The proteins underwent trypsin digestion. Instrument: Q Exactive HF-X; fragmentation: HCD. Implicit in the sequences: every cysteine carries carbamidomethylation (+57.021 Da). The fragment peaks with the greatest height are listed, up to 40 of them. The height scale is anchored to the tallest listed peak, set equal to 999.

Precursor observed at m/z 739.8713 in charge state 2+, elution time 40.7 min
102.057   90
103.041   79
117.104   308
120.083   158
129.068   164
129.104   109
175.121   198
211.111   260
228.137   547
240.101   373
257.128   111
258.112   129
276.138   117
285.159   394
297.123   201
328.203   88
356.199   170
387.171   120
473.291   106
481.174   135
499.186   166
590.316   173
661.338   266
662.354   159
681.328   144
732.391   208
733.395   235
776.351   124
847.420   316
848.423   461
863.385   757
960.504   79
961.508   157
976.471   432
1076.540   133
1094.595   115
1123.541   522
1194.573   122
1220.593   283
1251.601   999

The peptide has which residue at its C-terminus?
R = arginine.

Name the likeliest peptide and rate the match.
VQGAFISDEEVER
Assignment confidence: very high

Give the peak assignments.
175.121  y1
776.351  y6
863.385  y7
976.471  y8
1123.541  y9
1194.573  y10
1251.601  y11
228.137  b2
285.159  b3
356.199  b4
681.328  y12-H2O(2+)
211.111  b2-NH3
328.203  a4
129.068  GA internal
257.128  QGA internal
276.138  GAF internal
102.057  Imm-E
120.083  Imm-F

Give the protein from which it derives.
DNA translocase FtsK (MX635_06830, A0AAW8REP0, Carnobacterium divergens), residues 664 to 676; it is shared, with other genes numbering 1.

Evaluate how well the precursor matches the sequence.
Using the theoretical m/z of 739.8597, one obtains an error of +15.7 ppm.

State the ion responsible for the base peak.
mz=1251.601; ion=y11; description=the last 11 residues (GAFISDEEVER), charge 1+

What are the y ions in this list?
y1, y6, y7, y8, y9, y10 and y11.